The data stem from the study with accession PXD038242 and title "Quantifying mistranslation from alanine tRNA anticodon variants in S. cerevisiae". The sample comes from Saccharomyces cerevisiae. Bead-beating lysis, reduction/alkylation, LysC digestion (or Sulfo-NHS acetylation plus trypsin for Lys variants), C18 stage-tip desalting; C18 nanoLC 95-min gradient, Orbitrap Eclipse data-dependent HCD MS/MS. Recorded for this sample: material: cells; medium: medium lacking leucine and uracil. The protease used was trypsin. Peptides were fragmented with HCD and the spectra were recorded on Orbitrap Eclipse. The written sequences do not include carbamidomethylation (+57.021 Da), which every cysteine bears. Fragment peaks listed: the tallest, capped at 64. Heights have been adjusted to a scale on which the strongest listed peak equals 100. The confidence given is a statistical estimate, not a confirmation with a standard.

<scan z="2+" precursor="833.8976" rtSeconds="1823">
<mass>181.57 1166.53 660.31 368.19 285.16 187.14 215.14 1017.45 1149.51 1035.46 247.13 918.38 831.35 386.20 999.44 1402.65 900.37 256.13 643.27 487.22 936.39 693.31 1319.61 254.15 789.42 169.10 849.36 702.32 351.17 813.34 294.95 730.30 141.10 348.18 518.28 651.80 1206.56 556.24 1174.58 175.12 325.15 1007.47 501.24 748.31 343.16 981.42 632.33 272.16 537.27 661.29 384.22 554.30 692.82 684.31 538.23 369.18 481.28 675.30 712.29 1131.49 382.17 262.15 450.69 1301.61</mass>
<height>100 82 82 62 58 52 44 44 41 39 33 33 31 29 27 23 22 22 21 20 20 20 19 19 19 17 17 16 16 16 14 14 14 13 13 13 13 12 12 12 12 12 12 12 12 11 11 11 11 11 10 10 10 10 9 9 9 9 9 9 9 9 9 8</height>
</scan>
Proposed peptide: PASSGSSSSTSVNK(ac)TLD
How sure: 99%
Next best: -
Modifications: acetylation on K14
Precursor error: +6.8 ppm
Cleavages seen: 12 of 16
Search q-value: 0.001
Protein match: Inositol hexakisphosphate and diphosphoinositol-pentakisphosphate kinase (VIP1, Q06685)
Location: 1130-1146
Observed mass: 1665.781 Da
Residues the ladder does not order: P1-A2, G5-S6, L16-D17
What each peak is: 141.10 is a2 | 169.10 is b2 | 187.14 is int TL-CO | 215.14 is int TL | 247.13 is y2 | 254.15 is int K(ac)T-H2O | 256.13 is b3 | 272.16 is int K(ac)T | 285.16 is int NK(ac) | 325.15 is b4-H2O | 343.16 is b4 | 348.18 is y3 | 368.19 is int NK(ac)T-H2O | 382.17 is b5-H2O | 384.22 is int VNK(ac) | 386.20 is int NK(ac)T | 487.22 is b6 | 518.28 is y4 | 556.24 is b7-H2O | 632.33 is y5 | 643.27 is b8-H2O | 651.80 is b14-NH3(2+) | 660.31 is b14(2+) | 661.29 is b8 | 702.32 is b15-NH3(2+) | 730.30 is b9-H2O | 748.31 is b9 | 831.35 is b10-H2O | 849.36 is b10 | 918.38 is b11-H2O | 936.39 is b11 | 1007.47 is a12 | 1017.45 is b12-H2O | 1035.46 is b12 | 1131.49 is b13-H2O | 1149.51 is b13 | 1301.61 is b14-H2O | 1319.61 is b14 | 1402.65 is b15-H2O